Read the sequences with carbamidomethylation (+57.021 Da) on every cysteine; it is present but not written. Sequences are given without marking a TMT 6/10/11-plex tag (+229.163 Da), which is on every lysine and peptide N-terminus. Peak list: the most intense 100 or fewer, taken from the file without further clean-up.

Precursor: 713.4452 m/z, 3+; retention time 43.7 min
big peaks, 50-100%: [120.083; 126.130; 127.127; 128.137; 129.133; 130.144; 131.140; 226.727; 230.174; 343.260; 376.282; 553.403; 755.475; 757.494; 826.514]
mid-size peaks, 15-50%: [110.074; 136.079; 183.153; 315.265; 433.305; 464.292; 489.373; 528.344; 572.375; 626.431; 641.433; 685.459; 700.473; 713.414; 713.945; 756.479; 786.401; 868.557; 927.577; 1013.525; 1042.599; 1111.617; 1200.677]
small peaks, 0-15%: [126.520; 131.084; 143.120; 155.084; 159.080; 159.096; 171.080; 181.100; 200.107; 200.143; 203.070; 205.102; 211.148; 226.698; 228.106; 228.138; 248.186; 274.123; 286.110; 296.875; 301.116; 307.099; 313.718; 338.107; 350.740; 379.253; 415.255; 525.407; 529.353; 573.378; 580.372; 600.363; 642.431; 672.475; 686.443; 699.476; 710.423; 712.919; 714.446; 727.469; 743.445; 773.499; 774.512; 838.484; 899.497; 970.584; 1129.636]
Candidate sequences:
- GGALLNIITEPGFHLK [99%]
Theoretical neutral mass: 2137.2665 Da; Intensity explained: 48%; Backbone bonds with an ion: 10 of 15; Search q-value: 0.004
Matched peaks: 230.174 [intact tag], 120.083 [imm F], 755.475 [b6+], 126.130 [reporter], 131.140 [reporter], 127.127 [reporter], 130.144 [reporter], 376.282 [y1+], 128.137 [reporter], 129.133 [reporter], 927.577 [y6+], 528.344 [b4+], 756.479 [b6+ iso1], 489.373 [y2+], 464.292 [y6++], 641.433 [b5+], 868.557 [b7+], 626.431 [y3+], 110.074 [imm H], 642.431 [b5+ iso1], 727.469 [a6+], 313.718 [y3++], 773.499 [y4+], 529.353 [b4+ iso1], 415.255 [b3+]

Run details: The analysed material came from Arabidopsis thaliana. The sample: material: whole seedlings. Proteolytic enzyme: trypsin. Setup: Q Exactive, HCD.